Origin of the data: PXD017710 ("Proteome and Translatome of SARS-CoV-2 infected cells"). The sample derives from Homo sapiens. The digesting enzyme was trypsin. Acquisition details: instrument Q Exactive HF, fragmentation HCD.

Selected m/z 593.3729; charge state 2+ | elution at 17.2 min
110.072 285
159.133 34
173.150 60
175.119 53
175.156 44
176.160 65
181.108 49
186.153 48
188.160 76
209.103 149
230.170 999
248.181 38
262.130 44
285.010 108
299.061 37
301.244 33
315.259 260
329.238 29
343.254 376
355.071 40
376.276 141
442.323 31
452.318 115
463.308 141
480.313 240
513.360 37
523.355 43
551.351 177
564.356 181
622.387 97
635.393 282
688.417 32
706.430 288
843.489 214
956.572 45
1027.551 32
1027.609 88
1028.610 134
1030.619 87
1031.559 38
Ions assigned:
m/z 376.276: y1
m/z 463.308: y2
m/z 564.356: y3
m/z 635.393: y4
m/z 706.430: y5
m/z 843.489: y6
m/z 343.254: b1
m/z 480.313: b2
m/z 551.351: b3
m/z 622.387: b4
m/z 688.417: y5-18
m/z 315.259: a1
m/z 452.318: a2
m/z 523.355: a3
m/z 181.108: internal HA-28
m/z 209.103: internal HA
m/z 110.072: H immonium
m/z 230.170: whole tag
First choice: [TMT6plex]-LHAATSK[TMT6plex]
ID confidence: secure
Elemental formula: C47[13C]8H94N12[15N]2O14; Share of listed intensity explained: 77%; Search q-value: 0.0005; From protein: V-type proton ATPase subunit C 1 (ATP6V1C1, P21283); Residues: 22-28; Measured neutral mass: 1184.731 Da